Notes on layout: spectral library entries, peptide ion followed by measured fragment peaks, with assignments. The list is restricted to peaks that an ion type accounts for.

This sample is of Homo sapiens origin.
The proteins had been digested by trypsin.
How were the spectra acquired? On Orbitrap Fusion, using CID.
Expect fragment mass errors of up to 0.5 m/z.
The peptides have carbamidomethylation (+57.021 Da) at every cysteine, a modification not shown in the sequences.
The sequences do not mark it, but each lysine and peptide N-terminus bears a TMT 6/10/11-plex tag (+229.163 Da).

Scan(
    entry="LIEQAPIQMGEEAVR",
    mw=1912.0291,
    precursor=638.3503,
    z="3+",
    productMz=[274.28,345.26,392.90,441.48,456.43,460.43,474.34,498.00,561.98,565.49,601.06,603.31,627.52,655.98,660.25,661.39,713.55,766.39,784.77,791.22,792.33,820.51,870.39,919.43],
    intensity=[0.048,0.034,0.127,0.106,0.054,0.079,0.062,0.152,0.195,0.925,0.123,0.224,0.358,0.082,0.362,0.076,0.175,0.039,1.000,0.191,0.043,0.218,0.127,0.169],
    assignment=["y2","y3","b5^2","b6^2","b2","y8^2","y4","b7^2","b8^2","y10^2","y11^2","y5","b9^2","b10^2 or y12-H2O^2","y6","y6 M+1","b4","b5-H2O","b12^2","y7","y7 M+1","b13^2","b14^2","y8"]
)
Confidence: 99%

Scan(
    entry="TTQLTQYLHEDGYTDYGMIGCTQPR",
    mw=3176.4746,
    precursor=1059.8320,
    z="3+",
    productMz=[658.33,673.31,718.27,722.91,774.33,780.44,808.89,831.32,890.31,902.46,941.33,962.21,998.34,1000.23,1019.13,1020.20,1048.05,1065.29,1079.72,1108.33,1173.94,1178.35,1179.26,1182.22,1183.21,1231.02,1258.83,1297.31,1298.23,1398.51,1399.47,1453.79,1561.72,1618.74,1619.71],
    intensity=[0.327,0.146,0.537,0.427,0.110,0.753,0.387,0.285,0.396,0.344,0.146,0.132,1.000,0.279,0.415,0.177,0.200,0.341,0.115,0.327,0.413,0.563,0.262,0.635,0.273,0.192,0.123,0.297,0.102,0.474,0.254,0.220,0.140,0.420,0.192],
    assignment=["b9^2","b4","y6","b10^2","b5","b11^2","b12^2","y7","b13^2","b6","b14^2","y8","b15^2","y17^2","y9","y9 M+1","y18-H2O^2","b7","b16^2","b17^2","b18^2","b8","b8 M+1","y10","y10 M+1","b19^2","b20^2","y11","y11 M+1","y12","y12 M+1","b23^2","y13","y14","y14 M+1"]
)
Confidence: 99%